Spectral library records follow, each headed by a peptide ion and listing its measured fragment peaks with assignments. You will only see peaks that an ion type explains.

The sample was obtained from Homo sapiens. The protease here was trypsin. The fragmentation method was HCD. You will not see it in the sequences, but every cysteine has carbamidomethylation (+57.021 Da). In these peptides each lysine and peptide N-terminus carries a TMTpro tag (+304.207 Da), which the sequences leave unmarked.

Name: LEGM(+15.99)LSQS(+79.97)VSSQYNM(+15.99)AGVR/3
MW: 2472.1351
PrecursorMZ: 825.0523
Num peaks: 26
136.08 26 Y immonium
158.09 14 y1-NH3
175.12 51 y1
305.21 33 tag ion
331.21 19 y3
390.30 12 a1
402.24 15 y4
418.30 28 b1
547.34 35 b2
599.32 16 y6-CH4SO
604.36 86 b3
663.32 23 y6
687.40 35 b4-CH4SO
751.40 100 b4
762.39 29 y7-CH4SO
800.48 12 b5-CH4SO
864.48 39 b5
890.45 21 y8-CH4SO
933.50 11 b6-H2O
951.51 24 b6
977.48 30 y9-CH4SO
1041.47 17 y9
1064.51 53 y10-CH4SO
1079.57 11 b7
1128.51 40 y10
1148.59 10 b8-H3PO4
Est. probability: 98%